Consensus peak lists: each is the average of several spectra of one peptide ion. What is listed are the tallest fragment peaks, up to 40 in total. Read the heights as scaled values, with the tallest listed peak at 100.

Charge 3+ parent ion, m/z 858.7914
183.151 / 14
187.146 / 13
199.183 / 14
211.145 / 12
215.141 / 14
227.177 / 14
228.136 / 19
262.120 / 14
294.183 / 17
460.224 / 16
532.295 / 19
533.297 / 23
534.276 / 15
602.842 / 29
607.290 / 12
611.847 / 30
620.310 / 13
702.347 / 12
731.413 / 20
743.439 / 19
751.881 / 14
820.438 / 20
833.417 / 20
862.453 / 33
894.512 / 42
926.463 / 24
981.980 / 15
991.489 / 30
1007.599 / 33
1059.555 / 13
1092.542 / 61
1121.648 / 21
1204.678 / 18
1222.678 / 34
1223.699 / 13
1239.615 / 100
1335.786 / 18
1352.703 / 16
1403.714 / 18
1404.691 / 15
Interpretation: [Carboxymethyl]-VALRPLADINTIFTEMEEGKIR
Est. probability: 0.90
Modified residues: carboxymethylation on the N-terminus
Formula: C113H188N30O36S
From protein: Alcohol dehydrogenase, propanol-preferring (adhP, P39451)
Protein positions: 306-327
Stretches of unproven order: V1-D8, E17-R22
Ion assignments: 183.151: int. PL-CO, 187.146: int. TI-CO, 211.145: int. PL, 215.141: int. TI, 228.136: int. IN, 602.842: b11-H2O++, 611.847: b11++, 620.310: y10++, 731.413: y6, 862.453: y7, 894.512: b8, 991.489: y8, 1007.599: b9, 1092.542: y9, 1121.648: b10, 1204.678: b11-H2O, 1222.678: b11, 1223.699: b11 isotope, 1239.615: y10, 1335.786: b12, 1352.703: y11

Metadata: Taxon: Escherichia coli. Precursors were fragmented using HCD.